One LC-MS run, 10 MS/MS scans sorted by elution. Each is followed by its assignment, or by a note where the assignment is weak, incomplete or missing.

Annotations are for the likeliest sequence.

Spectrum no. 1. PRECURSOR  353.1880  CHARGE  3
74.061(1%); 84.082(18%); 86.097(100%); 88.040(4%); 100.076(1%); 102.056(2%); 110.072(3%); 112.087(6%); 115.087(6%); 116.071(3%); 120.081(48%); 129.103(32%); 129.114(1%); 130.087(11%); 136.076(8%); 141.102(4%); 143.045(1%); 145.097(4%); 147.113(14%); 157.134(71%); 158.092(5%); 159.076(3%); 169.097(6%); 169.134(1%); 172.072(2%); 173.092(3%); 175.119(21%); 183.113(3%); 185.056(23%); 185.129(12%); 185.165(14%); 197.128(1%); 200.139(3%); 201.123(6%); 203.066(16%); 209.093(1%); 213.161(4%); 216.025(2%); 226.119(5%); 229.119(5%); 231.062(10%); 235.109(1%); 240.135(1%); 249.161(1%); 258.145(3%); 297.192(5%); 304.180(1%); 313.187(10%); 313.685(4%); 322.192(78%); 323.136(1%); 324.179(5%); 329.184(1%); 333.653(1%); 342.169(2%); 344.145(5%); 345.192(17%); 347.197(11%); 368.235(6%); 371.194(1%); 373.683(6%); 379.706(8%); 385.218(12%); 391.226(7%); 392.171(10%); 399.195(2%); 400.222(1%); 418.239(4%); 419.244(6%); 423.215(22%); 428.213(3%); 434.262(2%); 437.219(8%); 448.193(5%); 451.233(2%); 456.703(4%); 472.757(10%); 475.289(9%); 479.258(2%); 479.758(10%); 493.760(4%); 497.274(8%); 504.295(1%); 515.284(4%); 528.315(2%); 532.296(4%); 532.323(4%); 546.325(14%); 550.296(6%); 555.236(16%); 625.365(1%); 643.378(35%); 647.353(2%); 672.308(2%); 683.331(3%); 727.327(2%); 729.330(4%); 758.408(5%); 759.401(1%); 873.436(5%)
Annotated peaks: 74.06 [y1^2+], 84.08 [imm. K-NH3], 86.10 [imm. L/I], 88.04 [imm. D], 102.06 [imm. E], 129.10 [y1-H2O], 130.09 [y1-NH3], 141.10 [internal PA-CO], 147.11 [y1], 157.13 [a2], 169.10 [internal PA], 185.13 [b2], 200.14 [internal AK], 201.12 [internal LD-CO], 203.07 [internal DD-CO], 229.12 [internal LD], 231.06 [internal DD], 258.15 [y2-H2O], 297.19 [internal PAK], 313.19 [y6-H2O^2+], 313.69 [y6-NH3^2+], 322.19 [y6^2+], 329.18 [y3-H2O], 344.15 [internal LDD], 347.20 [y3], 371.19 [y7-NH3^2+], 379.71 [y7^2+], 400.22 [internal AKAE], 428.21 [y8-H2O^2+], 437.22 [y8^2+], 475.29 [y4], 493.76 [y9^2+], 497.27 [internal PAKAE], 528.32 [y5-H2O], 546.33 [y5], 625.37 [y6-H2O], 643.38 [y6], 758.41 [y7], 873.44 [y8]
Peptide call: ALDDPAKAEK - secure, 99%

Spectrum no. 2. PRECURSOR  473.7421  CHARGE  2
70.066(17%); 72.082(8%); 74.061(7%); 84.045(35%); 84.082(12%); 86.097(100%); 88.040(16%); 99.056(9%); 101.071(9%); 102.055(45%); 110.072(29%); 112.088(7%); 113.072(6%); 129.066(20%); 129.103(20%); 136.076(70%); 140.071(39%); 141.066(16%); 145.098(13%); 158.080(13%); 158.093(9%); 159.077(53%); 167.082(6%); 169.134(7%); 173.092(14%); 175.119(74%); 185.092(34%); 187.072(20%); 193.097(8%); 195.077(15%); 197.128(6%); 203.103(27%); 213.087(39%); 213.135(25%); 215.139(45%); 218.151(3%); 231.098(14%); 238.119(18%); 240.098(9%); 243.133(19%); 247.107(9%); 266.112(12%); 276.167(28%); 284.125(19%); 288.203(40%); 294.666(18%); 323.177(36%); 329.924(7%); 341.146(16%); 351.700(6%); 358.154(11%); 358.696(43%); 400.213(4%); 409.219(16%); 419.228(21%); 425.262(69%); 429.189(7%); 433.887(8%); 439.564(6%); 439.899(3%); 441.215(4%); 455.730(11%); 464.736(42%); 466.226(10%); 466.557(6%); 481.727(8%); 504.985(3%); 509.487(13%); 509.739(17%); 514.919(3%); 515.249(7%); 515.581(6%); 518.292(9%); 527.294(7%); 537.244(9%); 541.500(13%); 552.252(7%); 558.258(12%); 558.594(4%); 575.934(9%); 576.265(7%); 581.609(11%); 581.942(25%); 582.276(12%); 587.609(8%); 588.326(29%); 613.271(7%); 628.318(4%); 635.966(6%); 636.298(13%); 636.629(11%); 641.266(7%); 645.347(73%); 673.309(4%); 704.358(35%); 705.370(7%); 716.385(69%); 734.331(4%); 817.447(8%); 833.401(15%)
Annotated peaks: 74.06 [imm. T], 84.05 [imm. E-H2O], 86.10 [imm. L/I], 101.07 [internal AG-CO], 102.06 [a1], 110.07 [imm. H], 112.09 [imm. R-NH3], 129.07 [internal AG], 136.08 [imm. Y], 145.10 [internal TA-CO], 158.09 [y1-NH3], 173.09 [internal TA], 175.12 [y1], 203.10 [a2], 213.09 [b2-H2O], 231.10 [b2], 284.13 [b3-H2O], 288.20 [y2], 294.67 [y4^2+], 323.18 [y5^2+], 341.15 [b4-H2O], 358.15 [internal GYH], 358.70 [y6^2+], 400.21 [y7-H2O^2+], 409.22 [y7^2+], 425.26 [y3], 429.19 [internal AGYH], 464.74 [prec-H2O^2+], 588.33 [y4], 628.32 [y5-NH3], 641.27 [b6-H2O], 645.35 [y5], 716.39 [y6]
Peptide call: ETAGYHIR - secure, 99%
Probable co-eluting peptide: IEDAVSNAK [z=2] - 218.15 [y2], 243.13 [b2], 419.23 [y4], 518.29 [y5], 704.36 [y7], 833.40 [y8]

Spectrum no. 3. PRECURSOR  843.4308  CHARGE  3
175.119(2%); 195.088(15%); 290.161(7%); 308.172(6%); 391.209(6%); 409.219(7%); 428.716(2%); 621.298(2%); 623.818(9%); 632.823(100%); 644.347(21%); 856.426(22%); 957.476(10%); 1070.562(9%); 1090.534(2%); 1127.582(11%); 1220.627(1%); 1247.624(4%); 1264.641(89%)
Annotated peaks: 175.12 [y1], 428.72 [b7^2+], 644.35 [b5], 856.43 [b7]
Peptide call: VRLM[Oxidation]QPDPTESEIALLERMQR - outside chance, 15% / AEVPSAVWTPEPPGPQDPGERRR - outside chance, 10%
More than one sequence is compatible with the scan.

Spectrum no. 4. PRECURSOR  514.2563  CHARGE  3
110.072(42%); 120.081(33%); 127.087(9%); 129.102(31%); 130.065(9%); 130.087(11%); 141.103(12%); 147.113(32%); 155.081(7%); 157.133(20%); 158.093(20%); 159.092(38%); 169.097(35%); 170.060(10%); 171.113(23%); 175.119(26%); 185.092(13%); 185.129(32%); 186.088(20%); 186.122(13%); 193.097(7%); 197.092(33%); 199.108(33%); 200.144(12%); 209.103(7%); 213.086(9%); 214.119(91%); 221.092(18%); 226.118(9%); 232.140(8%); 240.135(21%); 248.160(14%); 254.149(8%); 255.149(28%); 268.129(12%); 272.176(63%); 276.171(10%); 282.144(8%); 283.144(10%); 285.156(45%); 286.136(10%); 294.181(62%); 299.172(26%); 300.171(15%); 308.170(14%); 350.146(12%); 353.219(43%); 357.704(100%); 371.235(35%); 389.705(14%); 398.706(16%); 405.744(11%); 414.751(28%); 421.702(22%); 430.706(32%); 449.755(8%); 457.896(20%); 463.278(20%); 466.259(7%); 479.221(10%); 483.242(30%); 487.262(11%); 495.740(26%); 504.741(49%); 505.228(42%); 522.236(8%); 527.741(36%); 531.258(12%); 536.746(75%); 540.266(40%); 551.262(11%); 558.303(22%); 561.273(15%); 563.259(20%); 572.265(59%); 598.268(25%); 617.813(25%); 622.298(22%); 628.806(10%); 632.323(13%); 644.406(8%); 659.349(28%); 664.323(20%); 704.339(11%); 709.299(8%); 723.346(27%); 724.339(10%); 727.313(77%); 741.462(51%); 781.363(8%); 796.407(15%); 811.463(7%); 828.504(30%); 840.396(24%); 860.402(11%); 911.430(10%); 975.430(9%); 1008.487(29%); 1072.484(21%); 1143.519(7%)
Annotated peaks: 110.07 [imm. H], 158.09 [y1-NH3], 175.12 [y1], 186.12 [a2], 197.09 [b2-NH3], 214.12 [b2], 268.13 [b3-NH3], 285.16 [b3], 299.17 [internal NAL], 350.15 [internal PDH], 353.22 [internal ALAP], 398.71 [y8-CH4SO^2+], 421.70 [y8-H2O^2+], 430.71 [y8^2+], 487.26 [y5-CH4SO], 527.74 [y10-H2O^2+], 536.75 [y10^2+], 540.27 [y11-CH4SO^2+], 551.26 [y5], 558.30 [y6-CH4SO], 563.26 [y11-H2O^2+], 572.27 [y11^2+], 622.30 [y6], 628.81 [y12^2+], 632.32 [y13-CH4SO^2+], 659.35 [y7-CH4SO], 664.32 [y13^2+], 723.35 [y7], 796.41 [y8-CH4SO], 860.40 [y8], 911.43 [y9-CH4SO], 975.43 [y9], 1008.49 [y10-CH4SO], 1072.48 [y10], 1143.52 [y11]
Peptide call: VNALAPDHTATAGM[Oxidation]R - secure, 99%

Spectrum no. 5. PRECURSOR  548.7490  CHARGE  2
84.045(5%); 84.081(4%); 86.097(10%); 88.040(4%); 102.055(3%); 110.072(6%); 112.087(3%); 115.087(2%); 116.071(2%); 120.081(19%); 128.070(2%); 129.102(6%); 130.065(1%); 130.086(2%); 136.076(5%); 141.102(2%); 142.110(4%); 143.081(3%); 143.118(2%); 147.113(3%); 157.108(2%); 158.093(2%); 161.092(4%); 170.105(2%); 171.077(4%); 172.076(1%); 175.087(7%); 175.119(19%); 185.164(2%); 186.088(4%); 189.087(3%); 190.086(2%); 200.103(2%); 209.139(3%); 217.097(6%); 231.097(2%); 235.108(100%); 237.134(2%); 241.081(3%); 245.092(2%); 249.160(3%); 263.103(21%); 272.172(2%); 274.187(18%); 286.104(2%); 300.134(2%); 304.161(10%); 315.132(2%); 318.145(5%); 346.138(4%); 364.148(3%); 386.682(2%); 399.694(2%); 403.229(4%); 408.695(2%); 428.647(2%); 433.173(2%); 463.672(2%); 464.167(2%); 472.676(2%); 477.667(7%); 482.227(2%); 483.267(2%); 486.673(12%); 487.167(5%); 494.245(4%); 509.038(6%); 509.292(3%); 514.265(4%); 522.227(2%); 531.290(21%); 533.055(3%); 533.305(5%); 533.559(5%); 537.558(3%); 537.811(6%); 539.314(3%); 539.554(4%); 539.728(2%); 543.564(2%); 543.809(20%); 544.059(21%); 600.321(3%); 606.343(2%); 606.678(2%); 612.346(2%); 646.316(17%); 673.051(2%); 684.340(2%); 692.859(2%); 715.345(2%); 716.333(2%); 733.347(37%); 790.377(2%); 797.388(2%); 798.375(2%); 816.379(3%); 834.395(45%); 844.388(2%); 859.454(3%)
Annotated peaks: 84.05 [imm. E-H2O], 88.04 [a1], 102.06 [imm. E], 112.09 [imm. R-NH3], 120.08 [imm. F], 157.11 [y1-H2O], 158.09 [y1-NH3], 161.09 [internal TS-CO], 171.08 [internal TS-H2O], 175.12 [y1], 189.09 [internal TS], 235.11 [a2], 245.09 [b2-H2O], 263.10 [b2], 274.19 [y2], 346.14 [b3-H2O], 364.15 [b3], 403.23 [y3], 408.70 [y7-H2O^2+], 433.17 [b4-H2O], 482.23 [y8-H2O^2+], 514.27 [y4-NH3], 531.29 [y4], 646.32 [y5], 733.35 [y6], 816.38 [y7-H2O], 834.40 [y7]
Peptide call: DFTSDQEVR - secure, 99%

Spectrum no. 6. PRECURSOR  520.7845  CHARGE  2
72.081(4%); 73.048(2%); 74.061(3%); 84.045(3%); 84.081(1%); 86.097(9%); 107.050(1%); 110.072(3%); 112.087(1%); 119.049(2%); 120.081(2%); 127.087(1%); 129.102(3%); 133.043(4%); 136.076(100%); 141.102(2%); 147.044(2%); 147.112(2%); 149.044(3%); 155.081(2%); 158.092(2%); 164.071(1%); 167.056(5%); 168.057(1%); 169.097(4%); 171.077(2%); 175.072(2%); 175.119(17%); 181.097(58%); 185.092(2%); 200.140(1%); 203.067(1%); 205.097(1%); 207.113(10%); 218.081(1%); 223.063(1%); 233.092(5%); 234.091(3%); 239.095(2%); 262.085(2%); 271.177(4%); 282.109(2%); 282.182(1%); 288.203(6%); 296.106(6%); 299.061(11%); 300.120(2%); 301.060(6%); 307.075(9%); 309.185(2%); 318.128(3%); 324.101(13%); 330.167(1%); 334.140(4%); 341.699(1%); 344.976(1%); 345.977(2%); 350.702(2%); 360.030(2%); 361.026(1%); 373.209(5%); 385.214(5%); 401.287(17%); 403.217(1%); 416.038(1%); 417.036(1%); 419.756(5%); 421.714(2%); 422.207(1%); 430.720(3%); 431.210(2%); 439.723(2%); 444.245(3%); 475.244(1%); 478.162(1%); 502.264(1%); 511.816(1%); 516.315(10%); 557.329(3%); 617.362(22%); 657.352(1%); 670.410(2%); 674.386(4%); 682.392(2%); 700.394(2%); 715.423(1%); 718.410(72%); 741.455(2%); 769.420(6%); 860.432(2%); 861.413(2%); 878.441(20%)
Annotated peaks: 84.05 [imm. E-H2O], 84.08 [imm. K-NH3], 86.10 [imm. L/I], 129.10 [y1-H2O], 147.11 [y1], 175.07 [a2], 203.07 [b2], 282.11 [b3-H2O], 300.12 [b3], 373.21 [y3], 419.76 [y8^2+], 444.25 [y4], 557.33 [y5], 670.41 [y6], 741.46 [y7]
Peptide call: DSPALLAPEK - probable, 90%
Probable co-eluting peptide: YC[Carbamidomethyl]TTDILR [z=2] - 175.12 [y1], 288.20 [y2], 324.10 [b2], 401.29 [y3], 516.32 [y4], 617.36 [y5], 718.41 [y6], 878.44 [y7]

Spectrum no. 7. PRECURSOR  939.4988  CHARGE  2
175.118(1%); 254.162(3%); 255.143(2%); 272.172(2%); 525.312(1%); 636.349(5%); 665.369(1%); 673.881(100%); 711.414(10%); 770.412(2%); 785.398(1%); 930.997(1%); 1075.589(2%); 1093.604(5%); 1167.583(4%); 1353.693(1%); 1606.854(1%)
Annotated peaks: 175.12 [y1], 254.16 [y2-H2O], 255.14 [y2-NH3], 272.17 [y2], 525.31 [y5], 636.35 [internal PRPLGD], 665.37 [y13-NH3^2+], 673.88 [y13^2+], 711.41 [y7], 785.40 [b7], 931.00 [prec-NH3^2+], 1075.59 [y11-H2O], 1093.60 [y11], 1167.58 [b11], 1353.69 [b13]
Peptide call: YVGPDPRPLGDVSPGVPR - probable, 90%

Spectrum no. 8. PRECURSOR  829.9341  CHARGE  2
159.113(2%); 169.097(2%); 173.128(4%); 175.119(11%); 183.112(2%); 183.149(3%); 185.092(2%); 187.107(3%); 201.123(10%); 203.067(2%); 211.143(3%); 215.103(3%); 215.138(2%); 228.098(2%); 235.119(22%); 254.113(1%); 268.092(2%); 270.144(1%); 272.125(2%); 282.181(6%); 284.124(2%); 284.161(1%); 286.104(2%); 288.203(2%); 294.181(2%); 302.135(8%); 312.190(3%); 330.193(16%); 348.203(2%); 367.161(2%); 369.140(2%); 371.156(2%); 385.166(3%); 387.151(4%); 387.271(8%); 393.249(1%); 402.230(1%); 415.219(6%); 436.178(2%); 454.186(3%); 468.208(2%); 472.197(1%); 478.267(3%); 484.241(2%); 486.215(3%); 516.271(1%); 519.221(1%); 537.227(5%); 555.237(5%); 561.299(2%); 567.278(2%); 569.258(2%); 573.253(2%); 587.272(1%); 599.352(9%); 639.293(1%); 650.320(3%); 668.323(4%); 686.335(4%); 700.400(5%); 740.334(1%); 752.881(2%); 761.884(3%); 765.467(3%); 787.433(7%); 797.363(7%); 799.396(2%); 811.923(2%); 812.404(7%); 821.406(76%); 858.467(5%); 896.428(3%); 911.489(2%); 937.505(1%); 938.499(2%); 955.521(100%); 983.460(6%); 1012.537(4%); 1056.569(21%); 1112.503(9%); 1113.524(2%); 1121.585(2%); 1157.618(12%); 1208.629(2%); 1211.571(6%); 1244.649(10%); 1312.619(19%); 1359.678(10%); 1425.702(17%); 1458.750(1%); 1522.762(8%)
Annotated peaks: 159.11 [internal SV-CO], 169.10 [internal PA], 173.13 [a2], 175.12 [y1], 183.11 [b2-H2O], 187.11 [internal SV], 201.12 [b2], 203.07 [internal DS], 215.10 [internal VD], 270.14 [internal TPA], 282.18 [b3-H2O], 284.12 [internal SVD-H2O], 288.20 [y2], 302.14 [internal SVD], 387.27 [y3], 415.22 [b4], 478.27 [y9^2+], 484.24 [b5-H2O], 569.26 [internal PASTPD], 599.35 [y5], 686.34 [b7-H2O], 700.40 [y6], 787.43 [y7], 858.47 [y8], 937.51 [y9-H2O], 938.50 [y9-NH3], 955.52 [y9], 1056.57 [y10], 1157.62 [y11], 1244.65 [y12], 1359.68 [y13], 1458.75 [y14]
Peptide call: LSVDSTTPASTPDVLR - secure, 99%
Probable co-eluting peptide: HPLTVESVGTGMFER [z=2] - 235.12 [b2], 348.20 [b3], 639.29 [y5], 797.36 [y7], 896.43 [y8], 983.46 [y9], 1112.50 [y10], 1211.57 [y11], 1312.62 [y12], 1425.70 [y13], 1522.76 [y14]

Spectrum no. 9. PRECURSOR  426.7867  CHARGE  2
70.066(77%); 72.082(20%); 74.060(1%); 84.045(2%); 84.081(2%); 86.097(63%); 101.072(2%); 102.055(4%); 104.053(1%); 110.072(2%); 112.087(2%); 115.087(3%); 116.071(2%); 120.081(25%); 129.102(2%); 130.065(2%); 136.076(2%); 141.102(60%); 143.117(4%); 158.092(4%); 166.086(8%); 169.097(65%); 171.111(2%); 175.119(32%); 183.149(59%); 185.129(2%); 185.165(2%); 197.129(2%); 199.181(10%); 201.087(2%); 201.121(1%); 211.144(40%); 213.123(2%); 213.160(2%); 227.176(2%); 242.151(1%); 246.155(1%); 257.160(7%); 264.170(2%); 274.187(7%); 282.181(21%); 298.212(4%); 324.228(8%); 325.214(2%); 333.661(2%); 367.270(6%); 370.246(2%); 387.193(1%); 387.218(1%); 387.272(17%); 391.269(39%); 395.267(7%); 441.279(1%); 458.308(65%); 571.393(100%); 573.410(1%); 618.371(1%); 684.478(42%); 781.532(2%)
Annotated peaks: 70.07 [imm. P], 72.08 [imm. V], 86.10 [imm. L/I], 112.09 [imm. R-NH3], 141.10 [a2], 158.09 [y1-NH3], 169.10 [b2], 175.12 [y1], 183.15 [internal PL-CO], 185.13 [internal LA], 185.17 [internal LV-CO], 199.18 [internal LL-CO], 211.14 [internal PL], 213.16 [internal LV], 227.18 [internal LL], 257.16 [y2-NH3], 264.17 [b3-H2O], 274.19 [y2], 282.18 [b3], 298.21 [internal LLA], 324.23 [internal PLL], 367.27 [a4], 370.25 [y3-NH3], 387.27 [y3], 391.27 [y7^2+], 395.27 [b4], 441.28 [y4-NH3], 458.31 [y4], 571.39 [y5], 684.48 [y6], 781.53 [y7]
Peptide call: APLLALVR - secure, 99%

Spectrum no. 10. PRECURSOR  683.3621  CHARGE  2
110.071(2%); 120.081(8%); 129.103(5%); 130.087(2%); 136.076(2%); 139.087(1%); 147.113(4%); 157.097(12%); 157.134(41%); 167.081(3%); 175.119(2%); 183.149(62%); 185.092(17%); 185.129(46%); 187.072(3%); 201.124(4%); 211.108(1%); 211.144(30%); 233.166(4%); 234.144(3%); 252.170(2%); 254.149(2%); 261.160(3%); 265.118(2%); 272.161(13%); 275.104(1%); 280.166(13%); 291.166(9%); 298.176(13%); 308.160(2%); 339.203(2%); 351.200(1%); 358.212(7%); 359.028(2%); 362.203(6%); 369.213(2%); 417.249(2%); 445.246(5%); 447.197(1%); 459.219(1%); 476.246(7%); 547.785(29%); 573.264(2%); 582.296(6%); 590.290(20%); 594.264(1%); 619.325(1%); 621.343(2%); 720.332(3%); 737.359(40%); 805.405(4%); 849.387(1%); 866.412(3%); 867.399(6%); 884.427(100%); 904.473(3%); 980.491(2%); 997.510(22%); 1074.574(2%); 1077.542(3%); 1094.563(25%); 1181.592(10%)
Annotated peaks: 120.08 [imm. F], 129.10 [y1-H2O], 130.09 [y1-NH3], 147.11 [y1], 157.10 [internal SP-CO], 157.13 [a2], 167.08 [internal SP-H2O], 183.15 [internal PI-CO], 185.09 [internal SP], 185.13 [b2], 201.12 [internal LS], 211.14 [internal PI], 233.17 [internal IF-CO], 234.14 [y2], 254.15 [b3-H2O], 261.16 [internal IF], 272.16 [b3], 280.17 [internal LSP-H2O], 291.17 [y3], 298.18 [internal LSP], 351.20 [b4-H2O], 358.21 [internal PIF], 362.20 [y4], 369.21 [b4], 445.25 [internal SPIF], 447.20 [internal FNNA], 459.22 [y5-NH3], 476.25 [y5], 547.79 [y10^2+], 573.26 [y6-NH3], 582.30 [y11-H2O^2+], 590.29 [y6], 619.33 [internal PIFFN], 720.33 [y7-NH3], 737.36 [y7], 866.41 [y8-H2O], 867.40 [y8-NH3], 884.43 [y8], 980.49 [y9-NH3], 997.51 [y9], 1077.54 [y10-NH3], 1094.56 [y10], 1181.59 [y11]
Peptide call: ALSPIFFNNAGSK - secure, 99%

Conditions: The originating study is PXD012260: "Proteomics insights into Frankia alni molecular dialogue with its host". Species sampled: Frankia alni ACN14a. Sample conditions: strain: ACN14a. Proteolysis: trypsin. The instrument used was Q Exactive.